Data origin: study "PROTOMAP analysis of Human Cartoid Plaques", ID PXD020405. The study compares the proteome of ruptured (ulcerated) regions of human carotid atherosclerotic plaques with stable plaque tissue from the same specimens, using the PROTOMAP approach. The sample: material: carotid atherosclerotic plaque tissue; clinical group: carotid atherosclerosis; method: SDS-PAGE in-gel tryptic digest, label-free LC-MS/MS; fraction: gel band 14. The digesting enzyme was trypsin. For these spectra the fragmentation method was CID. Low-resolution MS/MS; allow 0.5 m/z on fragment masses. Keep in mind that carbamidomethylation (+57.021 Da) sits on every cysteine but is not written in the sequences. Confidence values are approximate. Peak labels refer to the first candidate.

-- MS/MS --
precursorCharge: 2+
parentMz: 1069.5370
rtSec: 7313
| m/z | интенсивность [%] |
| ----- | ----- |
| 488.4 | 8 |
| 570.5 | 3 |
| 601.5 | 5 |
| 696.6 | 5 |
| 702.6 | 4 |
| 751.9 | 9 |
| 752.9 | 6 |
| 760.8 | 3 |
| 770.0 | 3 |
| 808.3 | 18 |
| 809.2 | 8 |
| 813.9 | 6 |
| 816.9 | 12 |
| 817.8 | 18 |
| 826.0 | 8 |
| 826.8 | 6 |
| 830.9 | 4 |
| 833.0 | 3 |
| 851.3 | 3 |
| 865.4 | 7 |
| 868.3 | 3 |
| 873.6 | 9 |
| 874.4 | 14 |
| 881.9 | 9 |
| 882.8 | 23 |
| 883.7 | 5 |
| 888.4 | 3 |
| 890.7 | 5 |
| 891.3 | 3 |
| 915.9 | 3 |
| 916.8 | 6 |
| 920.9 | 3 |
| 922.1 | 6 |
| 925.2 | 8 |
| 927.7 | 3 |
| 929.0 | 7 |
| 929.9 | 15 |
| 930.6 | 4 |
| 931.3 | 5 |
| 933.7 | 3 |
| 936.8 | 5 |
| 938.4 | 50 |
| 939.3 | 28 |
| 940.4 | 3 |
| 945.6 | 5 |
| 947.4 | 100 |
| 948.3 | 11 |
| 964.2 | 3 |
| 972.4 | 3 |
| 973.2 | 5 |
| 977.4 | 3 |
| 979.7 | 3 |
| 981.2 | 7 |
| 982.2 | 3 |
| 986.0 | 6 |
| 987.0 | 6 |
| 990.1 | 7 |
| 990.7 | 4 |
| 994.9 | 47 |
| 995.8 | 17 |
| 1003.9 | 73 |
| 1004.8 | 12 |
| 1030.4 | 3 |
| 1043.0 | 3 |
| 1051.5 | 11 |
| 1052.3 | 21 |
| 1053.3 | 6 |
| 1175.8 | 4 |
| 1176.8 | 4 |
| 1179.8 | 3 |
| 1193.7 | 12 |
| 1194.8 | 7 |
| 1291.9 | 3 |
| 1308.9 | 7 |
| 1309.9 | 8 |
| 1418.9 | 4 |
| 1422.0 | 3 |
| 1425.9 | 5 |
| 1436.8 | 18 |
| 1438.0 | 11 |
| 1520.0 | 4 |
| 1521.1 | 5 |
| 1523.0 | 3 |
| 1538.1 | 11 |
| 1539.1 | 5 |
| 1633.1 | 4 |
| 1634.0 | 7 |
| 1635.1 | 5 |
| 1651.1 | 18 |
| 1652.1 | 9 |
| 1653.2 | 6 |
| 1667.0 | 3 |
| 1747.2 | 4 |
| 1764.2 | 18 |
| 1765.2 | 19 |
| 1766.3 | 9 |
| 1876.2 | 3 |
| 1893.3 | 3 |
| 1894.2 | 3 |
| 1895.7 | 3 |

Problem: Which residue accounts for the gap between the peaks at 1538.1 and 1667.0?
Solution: A gap of 128.9 fits glutamate (E), residue mass 129.0.

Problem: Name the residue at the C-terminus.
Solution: It is asparagine (N).

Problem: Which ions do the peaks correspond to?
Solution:
488.4	y4
702.6	y6
830.9	y7
945.6	y8
1538.1	y13
1667.0	y14
979.7	b8
1193.7	b10
1308.9	b11
1436.8	b12
1651.1	b14
1764.2	b15
882.8	b15 2+
1893.3	b16
947.4	b16 2+
1003.9	b17 2+
927.7	y8-H2O
696.6	b6-H2O
1175.8	b10-H2O
1291.9	b11-NH3
1418.9	b12-H2O
1633.1	b14-H2O
1634.0	b14-NH3
1747.2	b15-NH3
1876.2	b16-NH3
938.4	b16-H2O 2+
994.9	b17-H2O 2+
1194.8	b10 M+1
1438.0	b12 M+1
1539.1	y13 M+1
1635.1	b14-NH3 M+1
1652.1	b14 M+1
1765.2	b15 M+1
1894.2	b16 M+1

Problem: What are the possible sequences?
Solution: {"EENVEIHQTLDQTLLELN": "confident"}

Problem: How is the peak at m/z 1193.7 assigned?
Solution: Peak m/z 1193.7 -> b10: the first 10 residues (EENVEIHQTL), charge 1+.

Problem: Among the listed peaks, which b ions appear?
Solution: b8, b10, b11, b12, b14, b15, b16 and b17.